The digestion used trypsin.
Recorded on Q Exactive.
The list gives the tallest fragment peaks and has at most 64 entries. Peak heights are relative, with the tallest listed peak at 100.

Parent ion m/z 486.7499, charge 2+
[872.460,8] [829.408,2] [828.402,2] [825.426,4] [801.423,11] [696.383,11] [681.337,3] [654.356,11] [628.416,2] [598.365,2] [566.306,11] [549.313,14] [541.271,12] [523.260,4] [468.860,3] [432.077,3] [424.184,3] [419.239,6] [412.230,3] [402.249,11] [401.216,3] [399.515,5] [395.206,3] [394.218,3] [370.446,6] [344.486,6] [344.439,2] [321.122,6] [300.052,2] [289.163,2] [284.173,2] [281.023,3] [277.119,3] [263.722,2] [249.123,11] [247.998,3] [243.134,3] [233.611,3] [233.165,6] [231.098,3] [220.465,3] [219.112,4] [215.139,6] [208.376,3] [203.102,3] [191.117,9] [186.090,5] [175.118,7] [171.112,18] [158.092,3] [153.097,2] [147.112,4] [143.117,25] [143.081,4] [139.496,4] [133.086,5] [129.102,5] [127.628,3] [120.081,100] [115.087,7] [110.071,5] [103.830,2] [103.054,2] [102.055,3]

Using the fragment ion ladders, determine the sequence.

The precursor sits at m/z 486.7499 with charge 2+, so the neutral mass is 971.485 Da.

y ions: C-terminus first, starting mass water plus a proton (19.018):
y1 175.118: +156.100 = R
y? 289.163: +114.045 = a gap consistent with N, or G + G
y? 402.249: +113.086 = L/I
y? 549.313: +147.064 = F
y? 696.383: +147.070 = F
y? 825.426: +129.043 = E
Subtracting the last y ion from MH+: 147.07 = F

b ions, from the N-terminus, starting at a proton (1.007):
b2 277.119: +276.112 = possibly E + F
b3 424.184: +147.065 = F

Putting the steps together: FEFFL[114.045 Da]R. This is not a full sequence. Any L could be I.

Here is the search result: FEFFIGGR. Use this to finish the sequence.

GG accounts for the 114.045 gap (calc. 114.043).
Whole peptide: calculated 971.487 Da, measured 971.485.

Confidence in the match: 0.99
Ion assignments: immonium E (102.055) | immonium F (120.081) | y(1)-NH3+ (158.092) | y(1)+ (175.118) | a(2)+ (249.123) | b(2)+ (277.119) | y(3)+ (289.163) | y(4)+ (402.249) | b(3)+ (424.184) | y(5)+ (549.313) | y(6)+ (696.383) | y(7)+ (825.426)